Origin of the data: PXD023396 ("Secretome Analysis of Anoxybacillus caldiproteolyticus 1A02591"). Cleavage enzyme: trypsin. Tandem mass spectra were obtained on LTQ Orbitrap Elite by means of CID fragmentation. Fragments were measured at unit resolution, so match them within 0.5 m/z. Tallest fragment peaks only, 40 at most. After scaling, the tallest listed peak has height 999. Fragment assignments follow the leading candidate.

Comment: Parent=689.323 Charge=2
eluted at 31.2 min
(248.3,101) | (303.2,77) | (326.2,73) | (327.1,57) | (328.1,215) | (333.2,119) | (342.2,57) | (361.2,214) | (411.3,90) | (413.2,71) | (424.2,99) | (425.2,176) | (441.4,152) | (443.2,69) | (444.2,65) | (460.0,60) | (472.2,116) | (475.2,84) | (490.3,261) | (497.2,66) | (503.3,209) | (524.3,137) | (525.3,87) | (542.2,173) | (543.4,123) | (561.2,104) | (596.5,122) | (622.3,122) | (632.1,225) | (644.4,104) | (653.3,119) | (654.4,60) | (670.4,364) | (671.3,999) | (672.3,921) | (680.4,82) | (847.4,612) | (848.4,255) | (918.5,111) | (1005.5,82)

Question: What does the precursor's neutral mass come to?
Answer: The value is 1376.631 Da, the product of (m/z − 1.00728) and 2.

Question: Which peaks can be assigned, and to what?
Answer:
* 847.4 = y7
* 848.4 = y7 isotope
* 632.1 = y12++
* 503.3 = y9++ or a6
* 622.3 = y5
* 596.5 = y11++
* 918.5 = y8
* 424.2 = y7++
* 475.2 = y4
* 680.4 = precursor-H2O++
* 1005.5 = y9
* 303.2 = y2
* 443.2 = b5-NH3

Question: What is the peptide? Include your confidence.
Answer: DAADSAPQFGDRK
Assignment confidence: 0.99
Also possible: n/a

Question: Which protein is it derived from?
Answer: Delta-aminolevulinic acid dehydratase (HNR31_000434, A0A7V9Z437), residues 207 to 219.

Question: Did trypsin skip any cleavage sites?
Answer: 1 missed, following R12.

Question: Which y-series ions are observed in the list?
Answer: y2, y4, y5, y7, y8, y9, y11 and y12.

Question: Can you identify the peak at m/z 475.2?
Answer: mz=475.2; ion=y4; description=the last 4 residues (GDRK), charge 1+